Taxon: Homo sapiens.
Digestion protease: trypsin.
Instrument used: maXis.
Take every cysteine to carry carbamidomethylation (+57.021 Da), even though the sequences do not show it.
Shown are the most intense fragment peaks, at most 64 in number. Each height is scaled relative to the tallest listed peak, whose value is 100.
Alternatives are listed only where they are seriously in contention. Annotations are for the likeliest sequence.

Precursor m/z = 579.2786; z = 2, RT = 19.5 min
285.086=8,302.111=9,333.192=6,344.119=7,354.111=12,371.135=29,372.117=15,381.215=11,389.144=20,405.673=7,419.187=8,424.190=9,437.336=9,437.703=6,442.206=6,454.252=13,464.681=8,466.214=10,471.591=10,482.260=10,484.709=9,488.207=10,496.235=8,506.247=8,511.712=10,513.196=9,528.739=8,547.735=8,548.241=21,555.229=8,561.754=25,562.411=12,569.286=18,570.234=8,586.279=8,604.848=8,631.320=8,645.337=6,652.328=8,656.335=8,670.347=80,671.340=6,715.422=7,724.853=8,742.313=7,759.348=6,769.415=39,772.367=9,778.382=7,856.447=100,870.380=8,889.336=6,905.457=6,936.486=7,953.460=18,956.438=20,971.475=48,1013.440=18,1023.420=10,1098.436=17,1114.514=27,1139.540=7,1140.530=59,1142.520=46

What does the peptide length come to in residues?
10 residues long.

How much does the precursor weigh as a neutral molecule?
1156.543 Da, i.e. (m/z − 1.00728) × 2.

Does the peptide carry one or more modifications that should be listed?
No.

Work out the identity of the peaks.
302.111 = b2, 371.135 = b3-H2O, 381.215 = y3, 389.144 = b3, 482.260 = y4, 488.207 = b4, 569.286 = y5, 652.328 = y6-H2O, 670.347 = y6, 769.415 = y7, 856.447 = y8, 953.460 = y9-H2O, 971.475 = y9

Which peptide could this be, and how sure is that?
WDSVTSTFSK (near certain)

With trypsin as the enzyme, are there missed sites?
Zero missed sites.

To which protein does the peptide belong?
Apolipoprotein A-I (APOA1, P02647), residues 74 to 83.